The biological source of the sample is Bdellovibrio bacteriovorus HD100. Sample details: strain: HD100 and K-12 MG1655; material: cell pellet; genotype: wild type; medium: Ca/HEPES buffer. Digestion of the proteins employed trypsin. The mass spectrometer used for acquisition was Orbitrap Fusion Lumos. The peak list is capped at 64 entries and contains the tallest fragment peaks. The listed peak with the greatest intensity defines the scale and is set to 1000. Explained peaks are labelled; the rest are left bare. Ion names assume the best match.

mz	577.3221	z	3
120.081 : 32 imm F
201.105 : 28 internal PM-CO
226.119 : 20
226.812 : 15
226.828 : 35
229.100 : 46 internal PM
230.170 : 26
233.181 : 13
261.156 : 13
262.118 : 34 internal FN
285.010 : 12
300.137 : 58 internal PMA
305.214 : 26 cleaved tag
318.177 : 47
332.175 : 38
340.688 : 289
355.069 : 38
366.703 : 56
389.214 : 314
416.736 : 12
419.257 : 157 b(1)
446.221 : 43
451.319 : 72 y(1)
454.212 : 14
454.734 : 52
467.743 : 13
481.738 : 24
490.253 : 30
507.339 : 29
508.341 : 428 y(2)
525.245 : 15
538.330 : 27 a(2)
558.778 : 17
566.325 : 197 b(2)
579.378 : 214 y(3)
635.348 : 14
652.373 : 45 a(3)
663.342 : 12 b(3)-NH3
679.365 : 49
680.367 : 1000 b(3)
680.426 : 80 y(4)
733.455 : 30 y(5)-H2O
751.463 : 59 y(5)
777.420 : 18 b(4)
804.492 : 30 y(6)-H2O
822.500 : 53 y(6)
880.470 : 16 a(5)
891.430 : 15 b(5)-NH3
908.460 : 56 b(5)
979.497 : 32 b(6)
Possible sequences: {"(tmtpro)-NFNPMAATAGK(tmtpro)": 0.99}
Formula: C64[13C]14H126N16[15N]4O21S
Explained intensity: 69%
Bond coverage: 10 of 10
From protein: 3-oxoacid CoA-transferase subunit A (Bd2096, Q6MLB8)
Location: 174-184
Stretches of unproven order: none